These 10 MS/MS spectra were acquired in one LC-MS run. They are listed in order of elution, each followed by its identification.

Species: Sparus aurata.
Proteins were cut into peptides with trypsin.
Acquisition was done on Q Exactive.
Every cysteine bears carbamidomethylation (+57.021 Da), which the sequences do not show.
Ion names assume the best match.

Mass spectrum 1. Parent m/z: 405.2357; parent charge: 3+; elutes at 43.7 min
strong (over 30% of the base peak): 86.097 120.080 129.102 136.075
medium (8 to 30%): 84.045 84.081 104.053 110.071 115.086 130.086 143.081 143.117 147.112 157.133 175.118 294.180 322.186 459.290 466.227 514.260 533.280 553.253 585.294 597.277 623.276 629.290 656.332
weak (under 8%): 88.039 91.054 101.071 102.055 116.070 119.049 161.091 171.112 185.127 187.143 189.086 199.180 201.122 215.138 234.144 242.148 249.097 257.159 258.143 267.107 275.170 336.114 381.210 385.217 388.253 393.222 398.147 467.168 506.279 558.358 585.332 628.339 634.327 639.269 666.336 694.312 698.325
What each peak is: 84.045 Imm-E-18 | 84.081 Imm-K-17 | 86.097 Imm-L/I | 88.039 Imm-D | 101.071 Imm-Q | 102.055 Imm-E | 129.102 y1-18 | 130.086 y1-17 | 147.112 y1 | 242.148 AAV internal | 257.159 y2-18 | 258.143 y2-17 | 275.170 y2 | 385.217 b3 | 388.253 y3 | 459.290 y4 | 514.260 b4 | 558.358 y5 | 585.294 b5 | 628.339 a6 | 656.332 b6
Suggested sequence: RLDEAAVALQK
Probability: 99%
Runners-up: -

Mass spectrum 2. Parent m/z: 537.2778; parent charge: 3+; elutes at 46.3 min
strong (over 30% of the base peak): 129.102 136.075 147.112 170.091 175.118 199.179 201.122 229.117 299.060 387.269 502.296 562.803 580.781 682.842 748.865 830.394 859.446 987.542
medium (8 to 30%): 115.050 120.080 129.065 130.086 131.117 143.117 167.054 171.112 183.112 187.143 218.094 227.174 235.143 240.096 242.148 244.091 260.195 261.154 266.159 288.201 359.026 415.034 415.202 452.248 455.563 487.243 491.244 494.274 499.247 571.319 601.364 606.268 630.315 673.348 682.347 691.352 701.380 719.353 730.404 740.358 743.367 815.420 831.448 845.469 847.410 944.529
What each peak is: 175.118 y1 | 201.122 a2 | 229.117 b2 | 288.201 y2 | 387.269 y3 | 494.274 y8^2+ | 502.296 y4 | 562.803 y9^2+ | 601.364 y5 | 682.347 y11-18^2+ | 682.842 y11-17^2+ | 691.352 y11^2+ | 730.404 y6 | 740.358 y12-17^2+ | 748.865 y12^2+ | 859.446 y7 | 987.542 y8
Suggested sequence: LDQEHKEEVDVLR
Probability: 99%
Runners-up: -

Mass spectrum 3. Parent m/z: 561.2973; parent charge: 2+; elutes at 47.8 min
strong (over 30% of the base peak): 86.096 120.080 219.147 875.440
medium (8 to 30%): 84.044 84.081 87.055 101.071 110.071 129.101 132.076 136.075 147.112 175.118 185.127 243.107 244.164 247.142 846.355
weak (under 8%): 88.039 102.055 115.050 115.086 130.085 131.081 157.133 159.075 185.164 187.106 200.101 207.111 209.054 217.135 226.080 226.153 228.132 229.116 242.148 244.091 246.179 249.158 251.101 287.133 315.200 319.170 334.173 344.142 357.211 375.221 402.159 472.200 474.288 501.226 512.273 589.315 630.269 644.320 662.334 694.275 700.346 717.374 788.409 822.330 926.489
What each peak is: 84.044 Imm-E-18 | 84.081 Imm-K-17 | 88.039 Imm-D | 101.071 Imm-Q | 102.055 Imm-E | 120.080 Imm-F | 129.101 y1-18 | 130.085 y1-17 | 131.081 SA-28 internal | 147.112 y1 | 159.075 SA internal | 187.106 VS internal | 200.101 AQ internal | 219.147 a2 | 229.116 VE internal | 244.091 QD internal | 246.179 y2 | 247.142 b2 | 287.133 SAQ internal | 334.173 b3 | 344.142 DVE internal | 357.211 y3-18 | 375.221 y3 | 402.159 SAQD internal | 472.200 QDVE internal | 474.288 y4 | 589.315 y5 | 700.346 y6-17 | 717.374 y6 | 788.409 y7 | 875.440 y8
Suggested sequence: FVSAQDVEVK
Probability: 99%
Runners-up: -

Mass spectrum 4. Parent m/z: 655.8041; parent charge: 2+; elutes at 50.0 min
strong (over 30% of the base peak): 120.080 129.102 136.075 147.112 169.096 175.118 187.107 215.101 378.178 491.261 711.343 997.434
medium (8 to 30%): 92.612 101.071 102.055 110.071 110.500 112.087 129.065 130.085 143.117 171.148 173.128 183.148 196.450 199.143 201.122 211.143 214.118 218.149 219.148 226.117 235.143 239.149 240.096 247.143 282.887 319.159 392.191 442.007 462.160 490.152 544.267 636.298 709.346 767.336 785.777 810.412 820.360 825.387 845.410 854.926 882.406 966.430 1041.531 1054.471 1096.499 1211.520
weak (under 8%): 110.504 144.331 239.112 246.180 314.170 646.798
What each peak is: 101.071 a1 | 129.102 y1-18 | 130.085 y1-17 | 136.075 Imm-Y | 147.112 y1 | 239.112 b2-18 | 240.096 b2-17 | 319.159 y3 | 392.191 a3 | 544.267 y5 | 646.798 p-18^2+ | 767.336 b6 | 1054.471 y9
Suggested sequence: QQYM(+15.99)SLPQGDK
Probability: 90%
Runners-up: -

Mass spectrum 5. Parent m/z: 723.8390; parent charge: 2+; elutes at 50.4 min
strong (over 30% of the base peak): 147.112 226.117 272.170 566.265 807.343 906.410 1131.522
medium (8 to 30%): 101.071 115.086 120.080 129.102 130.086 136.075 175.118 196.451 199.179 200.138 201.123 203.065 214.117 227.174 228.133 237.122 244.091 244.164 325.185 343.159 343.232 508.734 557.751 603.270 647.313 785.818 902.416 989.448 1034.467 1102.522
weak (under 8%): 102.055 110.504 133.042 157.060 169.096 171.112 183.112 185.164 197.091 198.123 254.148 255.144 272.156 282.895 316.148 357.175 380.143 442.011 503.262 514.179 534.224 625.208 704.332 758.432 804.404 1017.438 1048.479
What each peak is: 101.071 Imm-Q | 129.102 y1-18 | 130.086 y1-17 | 133.042 Imm-C(cam) | 147.112 y1 | 203.065 b2 | 316.148 b3 | 325.185 PQV internal | 343.232 y3 | 503.262 y4 | 508.734 y9-18^2+ | 557.751 y10-17^2+ | 566.265 y10^2+ | 647.313 y6 | 807.343 y7 | 906.410 y8 | 1017.438 y9-17 | 1034.467 y9 | 1131.522 y10
Suggested sequence: SDIPQVCGSCPVK
Probability: 99%
Runners-up: -
Likely co-fragmented peptide: VNEISAEVDTDPR [z=2] - 175.118 y1 | 214.117 b2 | 272.170 y2 | 343.159 b3 | 603.270 y5 | 902.416 y8 | 989.448 y9

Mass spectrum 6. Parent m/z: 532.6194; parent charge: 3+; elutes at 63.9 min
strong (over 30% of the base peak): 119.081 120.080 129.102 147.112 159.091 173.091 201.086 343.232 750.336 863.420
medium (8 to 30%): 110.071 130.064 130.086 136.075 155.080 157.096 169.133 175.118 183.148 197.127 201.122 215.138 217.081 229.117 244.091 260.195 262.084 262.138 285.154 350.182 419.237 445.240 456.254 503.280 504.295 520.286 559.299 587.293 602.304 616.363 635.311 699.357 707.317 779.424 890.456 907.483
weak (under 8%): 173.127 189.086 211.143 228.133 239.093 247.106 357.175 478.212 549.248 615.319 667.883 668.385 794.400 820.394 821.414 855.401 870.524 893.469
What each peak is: 110.071 Imm-H | 129.102 y1-18 | 130.086 y1-17 | 147.112 y1 | 262.084 b2 | 343.232 y3 | 504.295 y9^2+ | 667.883 y12^2+ | 668.385 y12^2+ isotope | 870.524 y8
Suggested sequence: TCVVEHSEVLVPVK
Probability: 90%
Runners-up: -

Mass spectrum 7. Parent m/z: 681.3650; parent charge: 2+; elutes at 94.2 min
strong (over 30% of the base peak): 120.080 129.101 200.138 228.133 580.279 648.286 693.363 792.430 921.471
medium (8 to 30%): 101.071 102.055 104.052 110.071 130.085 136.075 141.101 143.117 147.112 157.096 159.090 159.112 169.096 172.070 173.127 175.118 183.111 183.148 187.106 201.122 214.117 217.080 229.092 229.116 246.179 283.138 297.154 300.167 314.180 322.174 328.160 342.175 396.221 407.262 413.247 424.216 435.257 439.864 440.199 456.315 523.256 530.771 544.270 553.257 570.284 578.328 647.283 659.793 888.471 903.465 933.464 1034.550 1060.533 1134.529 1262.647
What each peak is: 102.055 Imm-E | 120.080 Imm-F | 129.101 a2 | 157.096 b2 | 172.070 GN internal | 175.118 y1 | 200.138 NI-28 internal | 201.122 EV-28 internal | 214.117 b3 | 228.133 NI internal | 229.092 GGN internal | 229.116 EV internal | 300.167 a4 | 328.160 b4 | 342.175 GGNI internal | 424.216 b5-17 | 523.256 y4 | 553.257 b6-17 | 570.284 b6 | 580.279 y5 | 693.363 y6 | 792.430 y7 | 903.465 y8-18 | 921.471 y8 | 1034.550 y9 | 1262.647 y12
Suggested sequence: VGGNIEVLGFNSR
Probability: 99%
Runners-up: -

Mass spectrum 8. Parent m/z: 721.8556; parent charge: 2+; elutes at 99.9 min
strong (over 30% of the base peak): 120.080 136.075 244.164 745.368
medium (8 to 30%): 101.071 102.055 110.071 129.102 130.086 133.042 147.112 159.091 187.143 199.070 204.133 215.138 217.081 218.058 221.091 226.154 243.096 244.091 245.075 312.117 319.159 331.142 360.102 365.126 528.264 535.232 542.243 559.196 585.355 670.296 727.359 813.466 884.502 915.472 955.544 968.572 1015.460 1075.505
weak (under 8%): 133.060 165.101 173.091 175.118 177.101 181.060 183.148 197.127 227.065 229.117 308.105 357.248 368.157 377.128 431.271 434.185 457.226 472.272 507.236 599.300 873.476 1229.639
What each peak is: 101.071 Imm-Q | 102.055 Imm-E | 129.102 y1-18 | 130.086 y1-17 | 147.112 y1 | 217.081 a2 | 226.154 y2-18 | 227.065 b2-18 | 244.164 y2 | 245.075 b2 | 357.248 y3 | 360.102 b3 | 457.226 DIID internal | 472.272 y4 | 559.196 b5 | 585.355 y5 | 813.466 y7 | 884.502 y8 | 955.544 y9
Suggested sequence: DEDQAADIIDIPK
Probability: 99%
Runners-up: -

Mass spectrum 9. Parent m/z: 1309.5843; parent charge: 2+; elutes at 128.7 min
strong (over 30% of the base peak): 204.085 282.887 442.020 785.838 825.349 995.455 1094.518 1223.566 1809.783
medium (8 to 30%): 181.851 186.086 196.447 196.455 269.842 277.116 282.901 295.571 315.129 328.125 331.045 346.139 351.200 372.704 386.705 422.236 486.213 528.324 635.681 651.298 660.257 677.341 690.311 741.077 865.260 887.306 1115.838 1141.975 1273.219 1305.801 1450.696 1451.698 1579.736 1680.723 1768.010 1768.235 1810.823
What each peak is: 315.129 EGQ internal | 346.139 b3-18 | 351.200 y3 | 422.236 y4 | 486.213 EENI internal | 660.257 b6-18 | 825.349 y7 | 995.455 y9 | 1094.518 y10 | 1223.566 y11 | 1450.696 y13 | 1451.698 y13 isotope | 1579.736 y14
Suggested sequence: ESFEGQMTEENIEVGICNEAGFK
Probability: 90%
Runners-up: -

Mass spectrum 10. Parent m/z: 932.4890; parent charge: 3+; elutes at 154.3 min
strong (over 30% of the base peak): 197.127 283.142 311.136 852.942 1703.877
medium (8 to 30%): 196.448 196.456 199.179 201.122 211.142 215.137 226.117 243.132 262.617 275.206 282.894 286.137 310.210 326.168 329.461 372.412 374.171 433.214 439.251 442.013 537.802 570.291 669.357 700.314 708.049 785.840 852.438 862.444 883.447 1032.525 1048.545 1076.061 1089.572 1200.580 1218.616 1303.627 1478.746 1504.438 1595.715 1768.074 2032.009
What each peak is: 275.206 y2 | 283.142 a2 | 310.210 LPV internal | 311.136 b2 | 374.171 IEM internal | 439.251 PVIE internal | 570.291 PVIEM internal | 669.357 PVIEMV internal | 852.438 y14^2+ | 852.942 y14^2+ isotope | 862.444 y7 | 1089.572 y9 | 1218.616 y10 | 1703.877 y14
Suggested sequence: YFLPVIEMVPQFLENLTDEELKK
Probability: 90%
Runners-up: -